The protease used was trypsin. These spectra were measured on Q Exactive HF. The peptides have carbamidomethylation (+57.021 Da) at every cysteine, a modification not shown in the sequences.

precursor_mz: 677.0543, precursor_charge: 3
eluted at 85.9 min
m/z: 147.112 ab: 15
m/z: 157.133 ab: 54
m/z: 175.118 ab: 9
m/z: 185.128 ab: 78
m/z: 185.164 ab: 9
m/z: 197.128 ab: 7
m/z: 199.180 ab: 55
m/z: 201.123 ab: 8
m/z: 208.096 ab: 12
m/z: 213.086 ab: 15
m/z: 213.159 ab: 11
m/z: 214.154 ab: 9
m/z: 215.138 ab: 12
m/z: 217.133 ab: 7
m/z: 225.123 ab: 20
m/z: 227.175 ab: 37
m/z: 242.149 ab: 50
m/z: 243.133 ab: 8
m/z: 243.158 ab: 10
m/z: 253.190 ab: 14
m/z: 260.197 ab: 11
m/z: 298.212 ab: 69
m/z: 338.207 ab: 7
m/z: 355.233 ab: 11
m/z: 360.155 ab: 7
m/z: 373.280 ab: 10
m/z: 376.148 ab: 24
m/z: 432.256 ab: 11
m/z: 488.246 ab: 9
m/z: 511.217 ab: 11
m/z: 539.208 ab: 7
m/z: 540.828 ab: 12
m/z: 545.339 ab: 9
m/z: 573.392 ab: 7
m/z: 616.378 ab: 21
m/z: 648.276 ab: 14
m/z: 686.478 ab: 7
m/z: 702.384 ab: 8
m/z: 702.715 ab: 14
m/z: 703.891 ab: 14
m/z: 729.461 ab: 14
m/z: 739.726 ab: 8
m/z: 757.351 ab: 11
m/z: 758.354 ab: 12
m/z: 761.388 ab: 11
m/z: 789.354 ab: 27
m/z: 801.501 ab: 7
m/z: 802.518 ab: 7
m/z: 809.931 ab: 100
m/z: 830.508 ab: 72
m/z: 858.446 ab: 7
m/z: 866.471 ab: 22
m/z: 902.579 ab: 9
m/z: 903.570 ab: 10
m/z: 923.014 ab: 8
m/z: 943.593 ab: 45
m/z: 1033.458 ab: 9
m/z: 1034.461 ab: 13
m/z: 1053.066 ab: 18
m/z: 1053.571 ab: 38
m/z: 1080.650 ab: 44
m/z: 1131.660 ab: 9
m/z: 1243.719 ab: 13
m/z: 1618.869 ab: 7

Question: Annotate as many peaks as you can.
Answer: 157.133: a2, 175.118: y1, 185.128: b2, 197.128: internal IT-18, 199.180: internal LL-28, 201.123: internal IS, 213.086: internal PD, 215.138: internal IT, 227.175: internal LL, 298.212: b3, 376.148: internal PDY, 432.256: y4, 539.208: internal PDYY, 540.828: y10^2+, 545.339: y5, 616.378: y6, 703.891: y12^2+, 729.461: y7, 789.354: internal PDYYHI, 809.931: y14^2+, 830.508: y8, 866.471: y15^2+, 923.014: y16^2+, 943.593: y9, 1080.650: y10, 1243.719: y11, 1618.869: y14

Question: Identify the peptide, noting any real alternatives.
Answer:
1. ALLLPDYYHITLAISGIR, 99%

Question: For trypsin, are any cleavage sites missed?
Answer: No missed cleavages.

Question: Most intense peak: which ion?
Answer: What appears at m/z 809.931 is y14^2+, namely the last 14 residues (PDYYHITLAISGIR), charge 2+.

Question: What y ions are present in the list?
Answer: y1, y4, y5, y6, y7, y8, y9, y10, y11, y12, y14, y15 and y16.

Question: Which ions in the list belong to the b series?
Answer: b2 and b3.